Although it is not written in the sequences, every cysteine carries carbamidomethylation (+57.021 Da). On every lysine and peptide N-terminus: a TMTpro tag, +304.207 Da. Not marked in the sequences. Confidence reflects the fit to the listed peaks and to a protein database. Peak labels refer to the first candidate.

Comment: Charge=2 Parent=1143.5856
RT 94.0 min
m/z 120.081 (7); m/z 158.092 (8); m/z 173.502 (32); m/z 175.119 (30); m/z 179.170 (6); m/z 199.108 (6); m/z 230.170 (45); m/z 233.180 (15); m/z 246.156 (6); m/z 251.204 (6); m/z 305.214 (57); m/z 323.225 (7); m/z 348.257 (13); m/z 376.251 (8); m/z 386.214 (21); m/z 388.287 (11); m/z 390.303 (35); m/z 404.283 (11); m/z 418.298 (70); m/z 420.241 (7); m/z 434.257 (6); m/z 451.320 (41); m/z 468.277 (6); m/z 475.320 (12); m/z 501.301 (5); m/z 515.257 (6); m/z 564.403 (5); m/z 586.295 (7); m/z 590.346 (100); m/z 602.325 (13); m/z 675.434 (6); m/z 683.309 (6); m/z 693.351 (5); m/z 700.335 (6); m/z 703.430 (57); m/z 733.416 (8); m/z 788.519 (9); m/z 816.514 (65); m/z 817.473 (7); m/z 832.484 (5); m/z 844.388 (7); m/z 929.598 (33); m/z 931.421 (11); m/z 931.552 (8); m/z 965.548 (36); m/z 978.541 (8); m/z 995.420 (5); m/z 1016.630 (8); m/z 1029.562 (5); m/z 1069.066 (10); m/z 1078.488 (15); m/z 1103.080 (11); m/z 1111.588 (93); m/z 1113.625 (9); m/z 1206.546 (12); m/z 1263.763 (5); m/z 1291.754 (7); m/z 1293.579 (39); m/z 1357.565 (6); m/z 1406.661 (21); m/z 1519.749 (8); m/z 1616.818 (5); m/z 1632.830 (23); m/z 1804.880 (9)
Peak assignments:
175.119 y_1 +R
995.420 y_9
418.298 b_1 +L
475.320 b_2 +G
590.346 b_3 +D
703.430 b_4 +L
816.514 b_5 +L
929.598 b_6 +I
1016.630 b_7 +S
1291.754 b_9 +QF
158.092 y_1-NH3
386.214 y_3-CH4SO
515.257 y_4-CH4SO
586.295 y_5-CH4SO
700.335 y_6-CH4SO
844.388 y_8-CH4SO
931.421 y_9-CH4SO
1078.488 y_10-CH4SO
1206.546 y_11-CH4SO
1293.579 y_12-CH4SO
1406.661 y_13-CH4SO
1519.749 y_14-CH4SO
1632.830 y_15-CH4SO
1804.880 y_17-CH4SO
390.303 a_1
675.434 a_4
788.519 a_5
1263.763 a_9
1111.588 parent-CH4SO++
120.081 immonium F
305.214 tag ion
Match: LGDLLISQFSGSNAEQM[Oxidation]R
Assignment confidence: 99%
Mods: oxidation on M17
Formula: C91[13C]7H161N25[15N]2O33S
Calculated monoisotopic mass: 2285.1646 Da
Explained intensity: 68%
Cleavages seen: 9 of 17
Observed mass: 2285.157 Da
Stretches of unproven order: Q8-F9, S10-M17

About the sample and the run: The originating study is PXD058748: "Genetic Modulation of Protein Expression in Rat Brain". Biological source: Rattus norvegicus. Recorded for this sample: material: whole brain. The protease here was trypsin. Fragmentation by HCD; spectra measured on Orbitrap Fusion.